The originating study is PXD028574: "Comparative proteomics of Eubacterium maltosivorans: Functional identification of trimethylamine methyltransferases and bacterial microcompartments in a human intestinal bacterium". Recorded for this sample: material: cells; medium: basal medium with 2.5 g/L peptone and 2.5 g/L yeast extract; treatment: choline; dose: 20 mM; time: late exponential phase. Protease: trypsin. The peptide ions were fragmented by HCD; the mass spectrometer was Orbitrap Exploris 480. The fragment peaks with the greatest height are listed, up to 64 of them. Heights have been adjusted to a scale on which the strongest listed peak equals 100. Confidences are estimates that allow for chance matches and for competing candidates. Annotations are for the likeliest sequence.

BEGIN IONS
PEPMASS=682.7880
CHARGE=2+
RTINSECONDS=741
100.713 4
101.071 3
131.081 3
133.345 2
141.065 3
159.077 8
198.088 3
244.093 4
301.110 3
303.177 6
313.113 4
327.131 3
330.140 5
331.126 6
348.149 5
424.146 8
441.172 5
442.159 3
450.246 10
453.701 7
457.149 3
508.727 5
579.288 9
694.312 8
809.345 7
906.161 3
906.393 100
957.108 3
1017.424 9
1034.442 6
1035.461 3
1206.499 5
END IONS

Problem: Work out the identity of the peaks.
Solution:
imm Q: 101.071
a2: 131.081
b2-H2O: 141.065
b2: 159.077
b3-H2O: 198.088
internal-DQ: 244.093
y3: 303.177
b4-H2O: 313.113
b4: 331.126
b5-H2O: 441.172
b5-NH3: 442.159
y4: 450.246
y8++: 453.701
y9-H2O++: 508.727
y5: 579.288
y6: 694.312
y7: 809.345
y8: 906.393
y9-NH3: 1017.424
y9: 1034.442
y11: 1206.499

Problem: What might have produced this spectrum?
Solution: GTGDQPDDEFGAR
Confidence in the match: 99%

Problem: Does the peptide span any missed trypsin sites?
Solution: No missed cleavages.

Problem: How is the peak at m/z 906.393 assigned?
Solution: The peak at m/z 906.393 belongs to y8, i.e. the last 8 residues (PDDEFGAR), charge 1+.

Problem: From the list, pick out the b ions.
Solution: b2 and b4.

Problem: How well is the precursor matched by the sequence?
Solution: From the calculated m/z, 682.7893, an error of -1.9 ppm follows.